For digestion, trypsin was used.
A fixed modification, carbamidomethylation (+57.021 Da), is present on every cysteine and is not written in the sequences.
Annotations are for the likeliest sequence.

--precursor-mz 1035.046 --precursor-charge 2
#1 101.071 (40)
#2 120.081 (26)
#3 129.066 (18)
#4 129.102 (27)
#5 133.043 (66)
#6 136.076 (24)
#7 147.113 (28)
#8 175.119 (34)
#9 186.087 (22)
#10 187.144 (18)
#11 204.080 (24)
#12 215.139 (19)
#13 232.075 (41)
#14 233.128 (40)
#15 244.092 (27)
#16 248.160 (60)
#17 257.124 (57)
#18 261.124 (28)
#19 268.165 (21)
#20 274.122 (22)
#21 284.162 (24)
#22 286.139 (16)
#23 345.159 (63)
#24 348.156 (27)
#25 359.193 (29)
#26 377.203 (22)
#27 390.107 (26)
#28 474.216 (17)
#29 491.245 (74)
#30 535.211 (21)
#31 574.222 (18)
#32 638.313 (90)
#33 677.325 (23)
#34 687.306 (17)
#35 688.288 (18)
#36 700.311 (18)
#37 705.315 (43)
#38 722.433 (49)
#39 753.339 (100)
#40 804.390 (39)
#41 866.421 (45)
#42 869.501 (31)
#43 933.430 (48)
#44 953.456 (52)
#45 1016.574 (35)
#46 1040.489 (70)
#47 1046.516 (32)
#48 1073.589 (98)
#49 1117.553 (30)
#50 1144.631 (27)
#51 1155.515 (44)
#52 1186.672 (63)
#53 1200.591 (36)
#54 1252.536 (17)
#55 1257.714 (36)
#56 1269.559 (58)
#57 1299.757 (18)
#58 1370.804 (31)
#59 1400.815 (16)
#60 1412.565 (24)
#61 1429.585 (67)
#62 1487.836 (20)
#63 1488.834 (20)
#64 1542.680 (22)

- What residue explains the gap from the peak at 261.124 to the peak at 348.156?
  They sit 87.032 apart, and that matches serine (S) (residue mass 87.032).

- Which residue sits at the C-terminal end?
  R (arginine).

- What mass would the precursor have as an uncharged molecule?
  2068.077 Da, which is the difference m/z − 1.00728 multiplied by 2.

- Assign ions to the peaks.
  [(175.119, "y1 +R"), (722.433, "y6"), (869.501, "y7 +F"), (1016.574, "y8 +F"), (1073.589, "y9 +G"), (1186.672, "y10 +L"), (1299.757, "y11 +L"), (1400.815, "y12 +T"), (1487.836, "y13 +S"), (261.124, "b2 +PY"), (348.156, "b3 +S"), (1200.591, "b11"), (233.128, "a2"), (120.081, "imm. F"), (136.076, "imm. Y"), (1488.834, "y13 13C")]

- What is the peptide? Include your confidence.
  PYSSFSTLLGFFPSIIHR [confident, 99%]